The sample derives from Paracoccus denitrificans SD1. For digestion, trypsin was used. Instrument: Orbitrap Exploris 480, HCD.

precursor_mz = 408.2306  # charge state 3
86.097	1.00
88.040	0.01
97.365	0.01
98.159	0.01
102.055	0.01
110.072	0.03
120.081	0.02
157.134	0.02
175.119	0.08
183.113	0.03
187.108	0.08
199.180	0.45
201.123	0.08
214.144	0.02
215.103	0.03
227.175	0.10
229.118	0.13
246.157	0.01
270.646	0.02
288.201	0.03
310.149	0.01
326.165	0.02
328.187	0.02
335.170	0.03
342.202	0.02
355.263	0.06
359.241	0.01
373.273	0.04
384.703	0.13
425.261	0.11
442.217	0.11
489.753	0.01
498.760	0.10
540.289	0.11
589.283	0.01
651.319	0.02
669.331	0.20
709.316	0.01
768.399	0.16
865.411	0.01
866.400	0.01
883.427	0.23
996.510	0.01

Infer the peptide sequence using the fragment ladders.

A precursor at m/z 408.2306 with charge 3+ means a neutral mass of 1221.670 Da.

Starting from water plus a proton (19.018), the y series reads from the C-terminus:
y1 175.119: +156.101 = R
y2 288.201: +113.082 = L/I
y3 425.261: +137.060 = H
y4 540.289: +115.028 = D
y5 669.331: +129.042 = E
y6 768.399: +99.068 = V
y7 883.427: +115.028 = D
y8 996.510: +113.083 = L/I
Last y ion to whole peptide (MH+): 226.17 = maybe L/I + L/I

Partial sequence: [226.17]LDVEDHLR. Read L as L or I.

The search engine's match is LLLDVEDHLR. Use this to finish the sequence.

LL accounts for the 226.17 gap (calc. 226.168).
Calculated mass 1221.672 Da; observed 1221.670 Da.

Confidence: 0.99
Assigned peaks: y1 175.119; y2 288.201; y3 425.261; y4 540.289; y4²⁺ 270.646; y5 669.331; y5²⁺ 335.170; y6 768.399; y6²⁺ 384.703; y7 883.427; y7²⁺ 442.217; y8 996.510; y8²⁺ 498.760; b2 227.175; y5-H2O 651.319; y5-H2O²⁺ 326.165; y7-H2O 865.411; y7-NH3 866.400; y8-H2O²⁺ 489.753; a2 199.180; internal DV-CO 187.108; internal LD-CO 201.123; internal DV 215.103; internal LD 229.118; internal LDV 328.187; internal LLD 342.202; L/I immonium 86.097; D immonium 88.040; E immonium 102.055; H immonium 110.072